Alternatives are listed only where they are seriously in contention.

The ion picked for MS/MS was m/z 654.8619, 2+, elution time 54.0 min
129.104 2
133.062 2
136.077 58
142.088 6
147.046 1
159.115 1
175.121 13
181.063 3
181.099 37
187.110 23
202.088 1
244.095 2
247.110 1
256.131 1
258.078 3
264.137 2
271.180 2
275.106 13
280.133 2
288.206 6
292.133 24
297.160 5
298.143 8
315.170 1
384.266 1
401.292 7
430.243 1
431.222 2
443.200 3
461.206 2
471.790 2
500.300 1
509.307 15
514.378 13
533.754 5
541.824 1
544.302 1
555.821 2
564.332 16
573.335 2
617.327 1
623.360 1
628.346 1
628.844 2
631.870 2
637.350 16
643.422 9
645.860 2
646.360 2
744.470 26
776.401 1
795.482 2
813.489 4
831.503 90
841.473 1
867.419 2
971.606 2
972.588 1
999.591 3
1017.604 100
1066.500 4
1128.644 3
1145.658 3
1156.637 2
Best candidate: YQK(+58.01)STELLIR (0.75)
Measured neutral mass: 1307.709 Da
Labelled peaks: Y immonium = 136.077; y1 = 175.121; a2 = 264.137; y2-NH3 = 271.180; b2-NH3 = 275.106; y2 = 288.206; b2 = 292.133; int. QK(+58.01) = 315.170; y3-NH3 = 384.266; y3 = 401.292; int. STEL = 431.222; b3-NH3 = 461.206; y8-H2O²⁺ = 500.300; y8²⁺ = 509.307; y4 = 514.378; y9-H2O²⁺ = 564.332; y9²⁺ = 573.335; y5 = 643.422; prec-H2O²⁺ = 645.860; prec-NH3²⁺ = 646.360; y6 = 744.470; y7-H2O = 813.489; y7 = 831.503; y8-H2O = 999.591; y8 = 1017.604; y9-NH3 = 1128.644; y9 = 1145.658

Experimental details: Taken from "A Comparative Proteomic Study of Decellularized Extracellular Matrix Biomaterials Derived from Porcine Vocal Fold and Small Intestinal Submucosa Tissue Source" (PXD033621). The sample was sourced from Sus scrofa. Sample conditions: material: small intestinal submucosa; treatment: decellularized (commercial). Proteins were digested with trypsin. Instrument used: Orbitrap Fusion.